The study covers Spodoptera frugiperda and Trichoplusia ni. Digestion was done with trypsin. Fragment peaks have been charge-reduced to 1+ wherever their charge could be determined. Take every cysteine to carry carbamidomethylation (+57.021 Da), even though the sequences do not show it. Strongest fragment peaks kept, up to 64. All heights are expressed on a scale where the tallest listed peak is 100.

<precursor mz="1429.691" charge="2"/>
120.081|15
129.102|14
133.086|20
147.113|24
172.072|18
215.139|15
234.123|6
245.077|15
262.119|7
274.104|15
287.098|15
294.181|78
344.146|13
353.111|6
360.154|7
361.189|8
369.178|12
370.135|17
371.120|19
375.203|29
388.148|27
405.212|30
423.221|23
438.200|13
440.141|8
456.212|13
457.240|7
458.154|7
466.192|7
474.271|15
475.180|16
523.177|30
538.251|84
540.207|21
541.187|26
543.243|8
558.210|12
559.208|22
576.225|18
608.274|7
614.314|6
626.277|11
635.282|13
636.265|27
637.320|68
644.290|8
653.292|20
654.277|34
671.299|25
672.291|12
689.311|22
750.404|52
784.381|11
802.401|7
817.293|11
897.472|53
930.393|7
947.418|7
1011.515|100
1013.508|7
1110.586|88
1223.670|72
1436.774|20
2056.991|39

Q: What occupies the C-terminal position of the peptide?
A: Residue: lysine (K).

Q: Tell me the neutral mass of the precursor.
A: The value is 2857.367 Da, the product of (m/z − 1.00728) and 2.

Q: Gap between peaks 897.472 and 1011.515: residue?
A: The two peaks differ by 114.043; this matches asparagine (N), residue mass 114.043.

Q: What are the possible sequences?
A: STNGDTLLGGEDFDNVIVNFLVDEFK, almost certain, 99%

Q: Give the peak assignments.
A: imm(F) at 120.081 | y1-18 at 129.102 | y1 at 147.113 | int NG at 172.072 | int TL at 215.139 | int NF-28 at 234.123 | int ED at 245.077 | int NF at 262.119 | int GDT at 274.104 | int NGD at 287.098 | y2 at 294.181 | int VDE at 344.146 | b4 at 360.154 | int VNF at 361.189 | int NFL at 375.203 | int TNGD at 388.148 | y3-18 at 405.212 | y3 at 423.221 | b5-17 at 458.154 | int IVNF at 474.271 | b5 at 475.180 | y4 at 538.251 | b6 at 576.225 | y5 at 637.320 | b7-18 at 671.299 | b7-17 at 672.291 | b7 at 689.311 | y6 at 750.404 | b8-18 at 784.381 | b8 at 802.401 | y7 at 897.472 | y8 at 1011.515 | y9 at 1110.586 | y10 at 1223.670 | y12 at 1436.774 | y18 at 2056.991

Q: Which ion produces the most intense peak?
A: Ion: y8. m/z: 1011.515. Corresponds to the last 8 residues (NFLVDEFK), charge 1+.

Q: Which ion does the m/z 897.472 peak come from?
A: Identity of m/z 897.472: y7 - the last 7 residues (FLVDEFK), charge 1+.